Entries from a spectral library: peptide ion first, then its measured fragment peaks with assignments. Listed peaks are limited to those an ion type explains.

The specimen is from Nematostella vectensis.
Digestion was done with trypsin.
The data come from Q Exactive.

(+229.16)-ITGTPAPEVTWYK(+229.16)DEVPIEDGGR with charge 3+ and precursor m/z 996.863
112.087 [5] (R-NH3 immonium)
141.102 [2] (internal PA-CO)
158.092 [8] (y1-NH3)
169.096 [4] (internal PA)
175.118 [16] (y1)
183.148 [4] (internal PI-CO)
199.107 [4] (internal TP)
211.143 [2] (internal PI)
227.102 [12] (internal PE)
230.169 [71] (intact tag)
272.134 [4] (y3-NH3)
289.160 [100] (y3)
315.258 [25] (a1)
326.169 [6] (internal PEV)
340.185 [2] (internal PIE)
343.252 [34] (b1)
387.160 [2] (y4-NH3)
395.190 [3] (internal PAPE)
404.187 [14] (y4)
427.215 [2] (internal PEVT)
444.300 [12] (b2)
455.212 [3] (internal PIED)
501.321 [11] (b3)
533.229 [3] (y5)
574.373 [12] (a4)
584.358 [3] (b4-H2O)
602.368 [33] (b4)
681.409 [2] (b5-H2O)
726.340 [3] (y7-NH3)
742.462 [4] (a6)
743.364 [24] (y7)
770.457 [20] (b6)
842.432 [7] (y8)
971.475 [11] (y9)
1086.500 [5] (y10)
1095.621 [3] (b9)
1196.667 [3] (b10)
1443.756 [6] (y11)
1606.819 [7] (y12)
1792.898 [5] (y13)
1893.945 [5] (y14)
1903.066 [3] (b13)
1993.027 [3] (y15)
2018.090 [6] (b14)
2147.131 [7] (b15)
2219.100 [7] (y17)
2246.199 [5] (b16)
2387.197 [8] (y19)
2646.311 [3] (y22)
2700.406 [3] (b20)
P(correct): 0.99

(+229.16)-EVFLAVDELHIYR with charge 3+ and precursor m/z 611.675
102.055 [10] (E immonium)
110.071 [57] (H immonium)
112.087 [3] (R-NH3 immonium)
120.081 [34] (F immonium)
136.075 [4] (Y immonium)
143.117 [8] (internal AV-CO)
158.091 [3] (y1-NH3)
171.112 [5] (internal AV)
175.118 [28] (y1)
185.128 [3] (internal LA)
187.107 [3] (internal VD-CO)
215.102 [7] (internal VD)
217.081 [3] (internal DE-CO)
223.154 [16] (internal LH-CO)
230.169 [11] (intact tag)
245.076 [9] (internal DE)
249.159 [2] (internal IY-CO)
251.149 [19] (internal LH)
277.154 [2] (internal IY)
286.138 [6] (internal AVD)
321.154 [4] (y2-NH3)
331.217 [6] (a1)
338.181 [21] (y2)
344.144 [3] (internal VDE)
362.182 [4] (internal ELH-H2O)
364.233 [3] (internal LHI)
380.191 [6] (internal ELH)
430.285 [7] (a2)
434.238 [2] (y3-NH3)
451.265 [28] (y3)
458.279 [52] (b2)
493.275 [2] (internal ELHI)
495.218 [8] (internal DELH)
571.296 [4] (y4-NH3)
577.352 [11] (a3)
588.323 [66] (y4)
605.347 [100] (b3)
690.437 [6] (a4)
701.406 [26] (y5)
718.431 [65] (b4)
761.472 [3] (a5)
789.468 [57] (b5)
812.438 [8] (y6-H2O)
830.449 [23] (y6)
888.535 [5] (b6)
928.454 [3] (y7-NH3)
945.476 [39] (y7)
1003.561 [12] (b7)
1044.544 [15] (y8)
1115.580 [10] (y9)
1132.607 [8] (b8)
1228.654 [2] (y10)
P(correct): 0.99

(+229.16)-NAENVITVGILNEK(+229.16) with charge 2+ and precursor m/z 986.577
230.169 [100] (intact tag)
258.143 [3] (internal TVG)
316.217 [10] (a1)
344.212 [43] (b1)
371.227 [3] (internal ITVG)
376.274 [52] (y1)
387.253 [16] (a2)
415.248 [27] (b2)
487.306 [4] (y2-H2O)
505.316 [21] (y2)
516.296 [11] (a3)
544.290 [42] (b3)
602.331 [3] (y3-NH3)
619.358 [37] (y3)
630.336 [8] (a4)
641.306 [4] (b4-NH3)
658.333 [71] (b4)
729.406 [28] (a5)
732.442 [34] (y4)
740.374 [4] (b5-NH3)
757.401 [74] (b5)
842.488 [4] (a6)
845.525 [9] (y5)
853.457 [3] (b6-NH3)
870.484 [44] (b6)
885.521 [3] (y6-NH3)
902.546 [56] (y6)
953.521 [18] (b7-H2O)
971.532 [29] (b7)
977.568 [10] (parent-H2O++)
1001.614 [19] (y7)
1052.589 [18] (b8-H2O)
1070.601 [13] (b8)
1102.662 [37] (y8)
1127.621 [21] (b9)
1215.746 [26] (y9)
1240.705 [9] (b10)
1314.814 [7] (y10)
1353.787 [4] (b11)
1428.857 [8] (y11)
1557.898 [5] (y12)
1596.871 [3] (b13)
1628.934 [4] (y13)
P(correct): 0.99

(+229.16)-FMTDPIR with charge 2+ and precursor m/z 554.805
112.087 [3] (R-NH3 immonium)
120.081 [16] (F immonium)
158.091 [6] (y1-NH3)
175.118 [54] (y1)
183.149 [12] (internal PI-CO)
211.143 [7] (internal PI)
230.169 [26] (intact tag)
288.202 [2] (y2)
349.243 [6] (a1)
367.244 [5] (y3-H2O)
368.228 [12] (y3-NH3)
377.237 [14] (b1)
385.254 [100] (y3)
480.283 [2] (a2)
508.277 [8] (b2)
581.329 [1] (a3)
591.315 [2] (b3-H2O)
609.324 [6] (b3)
706.339 [3] (b4-H2O)
724.351 [71] (b4)
732.368 [2] (y6)
821.402 [3] (b5)
P(correct): 0.99

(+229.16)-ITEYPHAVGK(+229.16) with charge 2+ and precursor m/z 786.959
110.071 [6] (H immonium)
136.075 [4] (Y immonium)
171.112 [4] (internal AV)
207.123 [4] (internal PH-CO)
230.169 [100] (intact tag)
235.118 [15] (internal PH)
306.155 [5] (internal PHA)
315.258 [23] (a1)
343.253 [34] (b1)
370.733 [7] (y5++)
376.274 [16] (y1)
405.223 [5] (internal PHAV)
419.260 [6] (y6++)
433.296 [48] (y2)
444.300 [17] (b2)
485.762 [7] (b6++)
521.281 [4] (b7++)
532.364 [32] (y3)
545.347 [15] (a3)
555.332 [7] (b3-H2O)
573.343 [69] (b3)
603.401 [36] (y4)
615.836 [4] (y9++)
708.408 [24] (a4)
736.405 [54] (b4)
740.459 [18] (y5)
777.951 [11] (parent-H2O++)
833.458 [6] (b5)
837.511 [75] (y6)
942.524 [7] (a6)
970.516 [19] (b6)
1000.574 [16] (y7)
1013.560 [6] (a7)
1041.553 [18] (b7)
1129.613 [5] (y8)
1140.621 [11] (b8)
1230.663 [18] (y9)
P(correct): 0.99